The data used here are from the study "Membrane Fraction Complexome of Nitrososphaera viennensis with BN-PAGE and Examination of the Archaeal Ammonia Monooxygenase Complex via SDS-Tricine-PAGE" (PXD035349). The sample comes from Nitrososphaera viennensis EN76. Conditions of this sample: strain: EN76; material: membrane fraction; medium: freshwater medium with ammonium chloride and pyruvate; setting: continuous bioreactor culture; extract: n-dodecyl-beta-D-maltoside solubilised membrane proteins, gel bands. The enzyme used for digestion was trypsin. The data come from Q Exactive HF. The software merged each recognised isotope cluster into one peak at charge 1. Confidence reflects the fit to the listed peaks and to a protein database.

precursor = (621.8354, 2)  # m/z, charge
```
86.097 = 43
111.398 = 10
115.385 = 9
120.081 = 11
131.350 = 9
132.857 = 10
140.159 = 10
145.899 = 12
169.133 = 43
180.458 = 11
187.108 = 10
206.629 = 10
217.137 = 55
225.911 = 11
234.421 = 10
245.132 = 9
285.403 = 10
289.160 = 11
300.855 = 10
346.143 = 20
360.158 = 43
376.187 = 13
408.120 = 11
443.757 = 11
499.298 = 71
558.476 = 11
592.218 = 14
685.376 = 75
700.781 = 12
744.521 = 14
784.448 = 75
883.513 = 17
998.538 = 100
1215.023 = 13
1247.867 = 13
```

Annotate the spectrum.
y5 (499.298), y6 +W (685.376), y7 +V (784.448), y8 +V (883.513), y9 +D (998.538), b2 +IM (245.132), b3 +D (360.158), a2 (217.137), int(MDV) (346.143), immonium L/I (86.097)

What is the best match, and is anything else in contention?
IMDVVWPGGIR [near certain]

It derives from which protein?
Ammonium transporter (amt1, A0A060HFT5), residues 469 to 479.

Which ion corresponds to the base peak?
Assignment for m/z 998.538: y9, i.e. the last 9 residues (DVVWPGGIR), charge 1+.